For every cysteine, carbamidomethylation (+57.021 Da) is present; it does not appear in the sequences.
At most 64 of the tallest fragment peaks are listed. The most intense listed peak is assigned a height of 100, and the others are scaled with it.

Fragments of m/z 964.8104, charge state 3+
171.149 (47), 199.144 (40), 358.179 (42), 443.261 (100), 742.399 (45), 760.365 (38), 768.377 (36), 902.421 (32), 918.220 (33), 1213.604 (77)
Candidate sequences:
1. VVIDESVIEGTSQPLM[Oxidation]IYENSEPQAK	toss-up
Precursor neutral mass: 2891.409 Da
Matched peaks: a2 171.15, b2 199.14, internal PLM[Oxidation] 358.18, y4 443.26, b7 742.40, y13^2 768.38, y8 902.42

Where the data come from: Conditions of this sample: material: biological traces on historical clothing; extract: SDS-PAGE single band, trypsin digest. For digestion, trypsin was used. Acquired on Orbitrap Astral.